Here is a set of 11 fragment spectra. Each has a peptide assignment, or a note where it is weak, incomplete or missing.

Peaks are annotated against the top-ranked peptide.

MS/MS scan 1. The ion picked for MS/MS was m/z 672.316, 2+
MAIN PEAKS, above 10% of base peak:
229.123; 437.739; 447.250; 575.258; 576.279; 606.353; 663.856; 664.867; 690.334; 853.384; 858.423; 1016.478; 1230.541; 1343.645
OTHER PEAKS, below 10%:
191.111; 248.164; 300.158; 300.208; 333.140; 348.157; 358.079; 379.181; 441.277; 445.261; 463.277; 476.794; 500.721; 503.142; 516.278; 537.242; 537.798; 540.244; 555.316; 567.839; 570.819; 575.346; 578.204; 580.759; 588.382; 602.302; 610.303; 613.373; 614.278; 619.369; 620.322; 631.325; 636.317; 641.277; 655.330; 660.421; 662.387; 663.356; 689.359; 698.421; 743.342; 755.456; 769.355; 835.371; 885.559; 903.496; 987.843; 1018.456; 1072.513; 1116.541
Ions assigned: y8 (853.384) | b2 (229.123) | y11 (1230.541) | y6 (576.279) | y8-H2O (835.371)
Possible identities:
1. IN[Deamidated]VYYNEASGGR 0.60
2. other 0.40

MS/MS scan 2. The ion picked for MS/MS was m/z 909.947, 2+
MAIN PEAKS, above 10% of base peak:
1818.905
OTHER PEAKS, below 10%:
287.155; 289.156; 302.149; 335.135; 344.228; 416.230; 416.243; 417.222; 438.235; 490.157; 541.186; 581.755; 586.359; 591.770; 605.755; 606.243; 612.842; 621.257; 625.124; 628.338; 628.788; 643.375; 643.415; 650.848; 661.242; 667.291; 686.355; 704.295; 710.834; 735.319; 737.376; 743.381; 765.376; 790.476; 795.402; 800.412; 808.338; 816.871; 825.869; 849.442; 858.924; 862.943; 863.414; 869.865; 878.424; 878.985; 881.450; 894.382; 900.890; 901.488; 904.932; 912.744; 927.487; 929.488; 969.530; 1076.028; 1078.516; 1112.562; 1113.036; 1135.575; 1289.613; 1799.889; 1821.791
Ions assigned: y8 (927.487) | b10 (1289.613) | y4 (416.230) | y3-NH3 (302.149) | b5-NH3 (661.242) | y11^2 (628.338)
Possible identities:
1. [Carbamidomethyl]-YLDDNTIFHLNPSGR 0.25
2. other 0.75

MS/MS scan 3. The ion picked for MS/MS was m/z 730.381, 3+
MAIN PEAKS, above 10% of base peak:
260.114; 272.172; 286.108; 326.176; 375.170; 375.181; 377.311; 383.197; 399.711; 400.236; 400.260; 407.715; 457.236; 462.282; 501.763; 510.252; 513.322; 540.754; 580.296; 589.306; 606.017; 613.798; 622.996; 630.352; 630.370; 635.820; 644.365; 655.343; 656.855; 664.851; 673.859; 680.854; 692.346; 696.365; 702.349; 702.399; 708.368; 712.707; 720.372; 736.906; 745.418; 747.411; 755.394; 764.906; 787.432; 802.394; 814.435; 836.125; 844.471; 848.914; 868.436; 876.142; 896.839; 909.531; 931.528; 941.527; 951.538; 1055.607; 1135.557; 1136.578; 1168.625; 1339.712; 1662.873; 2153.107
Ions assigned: b9 (941.527) | b8 (844.471) | y6 (745.418) | y3 (400.236) | y4 (513.322) | y5 (644.365) | b6 (630.370) | b13-H2O (1339.712) | b4 (462.282) | y7-H2O (814.435) | y2 (272.172) | internal-DPL (326.176) | y9-H2O^2 (501.763) | internal-PAVD (383.197) | y10 (1135.557)
Possible identities:
1. KGIYPAVDPLDSTSTMLQPR 0.90
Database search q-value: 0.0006
Protein match: ATP synthase subunit beta, chloroplastic (atpB, P19366)
Position in protein: 359-378
Order taken from the database: K1-Y4, P5-A6, V7-D8, D11-S14, P19-R20

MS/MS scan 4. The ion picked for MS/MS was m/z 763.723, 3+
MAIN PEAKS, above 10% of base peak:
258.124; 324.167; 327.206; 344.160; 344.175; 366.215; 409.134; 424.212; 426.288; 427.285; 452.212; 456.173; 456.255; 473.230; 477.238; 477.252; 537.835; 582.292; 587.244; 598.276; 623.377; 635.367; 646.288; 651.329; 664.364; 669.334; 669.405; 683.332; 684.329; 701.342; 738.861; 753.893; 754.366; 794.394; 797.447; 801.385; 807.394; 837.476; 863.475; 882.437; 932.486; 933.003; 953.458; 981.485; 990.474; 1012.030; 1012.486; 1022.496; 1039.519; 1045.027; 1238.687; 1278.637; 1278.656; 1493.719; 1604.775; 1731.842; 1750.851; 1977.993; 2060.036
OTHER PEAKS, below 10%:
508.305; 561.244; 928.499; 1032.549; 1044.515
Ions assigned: y12 (1278.637) | y5 (598.276) | y7 (754.366) | y15-NH3 (1604.775) | y14-NH3^2 (738.861) | y9 (953.458) | y14 (1493.719) | y8 (882.437) | b19^2 (1012.030) | internal-LVN (327.206) | internal-QQS (344.160) | y9^2 (477.238) | y13^2 (683.332) | y11-H2O^2 (582.292)
Possible identities:
1. VLVNIEQQSPDIAQGVHGHFT 0.90
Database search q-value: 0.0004
Order taken from the database: V1-Q7, P10-I12, G15-V16, H17-H19, F20-T21

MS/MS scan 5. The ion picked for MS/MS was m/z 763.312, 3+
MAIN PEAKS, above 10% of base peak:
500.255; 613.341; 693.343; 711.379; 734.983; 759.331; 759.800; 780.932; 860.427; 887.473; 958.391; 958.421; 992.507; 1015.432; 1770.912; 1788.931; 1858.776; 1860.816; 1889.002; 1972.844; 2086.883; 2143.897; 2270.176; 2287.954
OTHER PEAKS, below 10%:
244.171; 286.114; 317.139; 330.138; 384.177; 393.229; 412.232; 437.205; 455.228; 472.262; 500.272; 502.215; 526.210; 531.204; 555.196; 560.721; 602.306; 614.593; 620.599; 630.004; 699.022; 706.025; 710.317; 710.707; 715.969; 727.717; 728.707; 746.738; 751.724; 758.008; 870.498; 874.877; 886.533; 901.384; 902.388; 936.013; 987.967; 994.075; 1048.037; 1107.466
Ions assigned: precursor (2287.954) | y23 (2143.897) | y20 (1972.844) | y22 (2086.883) | y8 (860.427) | y18 (1858.776) | y21^2 (1015.432) | y19^2 (958.391) | y17^2 (901.384) | b9-H2O (526.210) | y3 (393.229) | y10 (1107.466) | y9-NH3^2 (502.215)
Possible identities:
1. SGGGGGGGGGGLSC[Carbamidomethyl]YSC[Carbamidomethyl]GESGHFAR 0.90
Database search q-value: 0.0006
Protein match: Cold shock domain-containing protein 4 (CSP4, Q38896)
Position in protein: 169-193
Order taken from the database: S1-G2, G9-Y15, S16-C17, G18-H22, F23-R25

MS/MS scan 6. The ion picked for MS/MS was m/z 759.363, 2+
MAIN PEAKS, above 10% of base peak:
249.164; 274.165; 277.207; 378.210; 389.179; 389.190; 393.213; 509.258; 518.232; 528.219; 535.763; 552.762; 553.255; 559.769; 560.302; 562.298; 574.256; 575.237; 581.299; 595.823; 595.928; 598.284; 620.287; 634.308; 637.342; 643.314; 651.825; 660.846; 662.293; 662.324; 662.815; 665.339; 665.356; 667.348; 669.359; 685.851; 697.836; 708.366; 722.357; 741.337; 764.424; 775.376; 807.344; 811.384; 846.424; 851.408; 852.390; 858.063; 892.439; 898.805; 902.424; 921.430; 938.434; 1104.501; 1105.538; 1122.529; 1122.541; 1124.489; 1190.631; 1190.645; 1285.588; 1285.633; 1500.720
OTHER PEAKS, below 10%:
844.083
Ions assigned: b11 (1122.529) | b12 (1285.588) | b8 (851.408) | b11-H2O (1104.501) | b9 (938.434) | y5-H2O (562.298) | b7 (722.357) | b6 (665.339) | b5-H2O (560.302) | a6 (637.342) | internal-PFSGE (518.232) | internal-GPFS (389.190) | y3-H2O (378.210) | a2 (249.164) | y6 (667.348)
Possible identities:
1. YLGPFSGESPSYLT 0.80
2. other 0.20

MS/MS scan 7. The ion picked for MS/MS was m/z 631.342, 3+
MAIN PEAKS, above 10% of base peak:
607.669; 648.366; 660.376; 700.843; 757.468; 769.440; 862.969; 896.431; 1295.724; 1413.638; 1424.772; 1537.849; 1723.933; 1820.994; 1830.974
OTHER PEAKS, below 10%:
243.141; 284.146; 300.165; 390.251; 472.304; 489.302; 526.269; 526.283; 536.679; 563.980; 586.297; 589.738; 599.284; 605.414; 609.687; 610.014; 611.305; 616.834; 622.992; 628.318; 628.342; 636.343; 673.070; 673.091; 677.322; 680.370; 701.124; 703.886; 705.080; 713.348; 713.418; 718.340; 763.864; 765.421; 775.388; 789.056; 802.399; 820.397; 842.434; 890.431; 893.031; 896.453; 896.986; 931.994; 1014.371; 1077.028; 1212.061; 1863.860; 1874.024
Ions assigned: y15 (1723.933) | y12 (1295.724) | y14 (1537.849) | y16 (1820.994) | y13 (1424.772) | y12^2 (648.366) | y16^3 (607.669) | y6 (660.376) | y14^2 (769.440) | b11^2 (616.834) | b12-H2O^2 (636.343) | internal-PWLE (526.269) | y13-H2O^2 (703.886)
Possible identities:
1. APWLEPLRGPN[Deamidated]GLDLSR 0.70
2. other 0.30

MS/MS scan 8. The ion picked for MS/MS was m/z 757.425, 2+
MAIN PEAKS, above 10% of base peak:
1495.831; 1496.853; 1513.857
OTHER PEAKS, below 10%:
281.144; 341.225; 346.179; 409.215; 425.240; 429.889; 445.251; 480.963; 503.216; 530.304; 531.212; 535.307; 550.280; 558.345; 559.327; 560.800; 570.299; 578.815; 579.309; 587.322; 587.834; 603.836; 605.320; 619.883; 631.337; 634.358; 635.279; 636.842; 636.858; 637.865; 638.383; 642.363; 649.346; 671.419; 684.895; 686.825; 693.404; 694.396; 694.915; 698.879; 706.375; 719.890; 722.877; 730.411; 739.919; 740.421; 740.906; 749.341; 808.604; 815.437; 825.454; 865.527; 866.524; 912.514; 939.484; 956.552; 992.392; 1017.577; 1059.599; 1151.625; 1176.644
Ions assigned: precursor (1513.857) | b5 (649.346) | y10^2 (587.322) | y8 (865.527) | y6 (671.419) | b9^2 (535.307) | b6 (706.375) | y9^2 (530.304) | y5 (558.345) | y9 (1059.599) | b3 (341.225) | y11^2 (636.842) | b5-H2O (631.337) | y12^2 (693.404) | y3 (346.179) | y4 (445.251) | y12-NH3^2 (684.895) | b8-NH3 (939.484) | b10-NH3 (1151.625) | y10-NH3^2 (578.815)
Possible identities:
1. QLVNH[Carbamidomethyl]GHILVNGR 0.40
2. other 0.60

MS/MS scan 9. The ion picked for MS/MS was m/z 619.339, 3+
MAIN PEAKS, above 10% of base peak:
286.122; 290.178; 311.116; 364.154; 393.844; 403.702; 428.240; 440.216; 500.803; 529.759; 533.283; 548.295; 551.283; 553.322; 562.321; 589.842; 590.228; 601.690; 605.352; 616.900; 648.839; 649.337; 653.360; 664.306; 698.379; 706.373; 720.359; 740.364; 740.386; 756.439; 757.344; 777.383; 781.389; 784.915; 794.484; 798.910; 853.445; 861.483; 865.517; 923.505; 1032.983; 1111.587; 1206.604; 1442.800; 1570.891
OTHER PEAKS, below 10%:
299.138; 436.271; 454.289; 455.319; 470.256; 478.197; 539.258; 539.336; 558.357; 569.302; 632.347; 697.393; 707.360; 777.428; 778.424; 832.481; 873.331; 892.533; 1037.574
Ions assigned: y14 (1570.891) | y13 (1442.800) | y6 (706.373) | b6 (740.364) | b7 (853.445) | internal-PDNL (440.216) | b14^2 (798.910) | y5-H2O (551.283) | y4-H2O (436.271) | y14-NH3^2 (777.428) | y5 (569.302) | y4 (454.289)
Possible identities:
1. [Carbamidomethyl]-DLKPDNLLIAHDGHIK 0.35
2. other 0.65

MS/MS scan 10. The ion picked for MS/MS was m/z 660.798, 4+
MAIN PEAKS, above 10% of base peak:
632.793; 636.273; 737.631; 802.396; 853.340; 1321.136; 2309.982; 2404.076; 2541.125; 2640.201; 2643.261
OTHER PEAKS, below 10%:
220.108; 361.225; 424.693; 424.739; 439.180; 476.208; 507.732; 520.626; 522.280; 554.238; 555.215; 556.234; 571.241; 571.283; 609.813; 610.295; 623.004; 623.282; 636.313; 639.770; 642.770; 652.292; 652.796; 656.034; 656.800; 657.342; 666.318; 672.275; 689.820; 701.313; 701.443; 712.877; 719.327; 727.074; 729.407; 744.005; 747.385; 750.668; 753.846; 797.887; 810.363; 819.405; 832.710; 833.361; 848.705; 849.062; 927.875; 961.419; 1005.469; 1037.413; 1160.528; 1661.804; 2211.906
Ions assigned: none made
Possible identities: unidentified

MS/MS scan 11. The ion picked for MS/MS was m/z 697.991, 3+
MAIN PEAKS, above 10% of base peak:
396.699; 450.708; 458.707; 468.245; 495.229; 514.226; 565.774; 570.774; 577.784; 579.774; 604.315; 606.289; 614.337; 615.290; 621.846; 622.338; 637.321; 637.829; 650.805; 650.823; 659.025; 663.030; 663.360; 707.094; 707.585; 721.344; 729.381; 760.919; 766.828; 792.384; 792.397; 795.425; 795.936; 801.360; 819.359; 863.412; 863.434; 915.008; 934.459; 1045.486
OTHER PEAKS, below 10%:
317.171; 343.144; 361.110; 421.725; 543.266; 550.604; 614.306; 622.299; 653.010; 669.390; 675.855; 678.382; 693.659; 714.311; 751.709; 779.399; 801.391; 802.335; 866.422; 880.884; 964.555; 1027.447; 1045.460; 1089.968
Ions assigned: y7 (863.412) | y5 (721.344) | b6 (819.359) | y8 (934.459) | y6 (792.384) | b9^2 (579.774) | b10^2 (615.290) | y11^2 iso1 (637.829) | y6^2 (396.699) | b7^2 (458.707) | b6-H2O (801.360) | b9-H2O^2 (570.774) | b11^2 (650.805) | b8-H2O^2 (514.226) | y11^2 (637.321) | b10-H2O^2 (606.289) | b6-NH3 (802.335) | b8 (1045.460) | b8-H2O (1027.447) | y14^2 (866.422) | b5-H2O (714.311)
Possible identities:
1. EAC[Carbamidomethyl]K[Carbamidomethyl]WSPELAAAC[Carbamidomethyl]EVWK 0.30
2. [Carbamidomethyl]-EAC[Carbamidomethyl]KWSPELAAAC[Carbamidomethyl]EVWK 0.30
3. E[Carbamidomethyl]AC[Carbamidomethyl]KWSPELAAAC[Carbamidomethyl]EVWK 0.10
4. other 0.30
Positional isomers that this scan does not fully resolve.

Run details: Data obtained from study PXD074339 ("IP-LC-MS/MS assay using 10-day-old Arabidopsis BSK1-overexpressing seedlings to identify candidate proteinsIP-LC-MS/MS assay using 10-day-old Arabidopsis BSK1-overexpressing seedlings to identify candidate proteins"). Taxonomy: Arabidopsis thaliana. Digestion of the proteins employed trypsin. Mass spectrometer: timsTOF Pro. Fragmentation method: CID.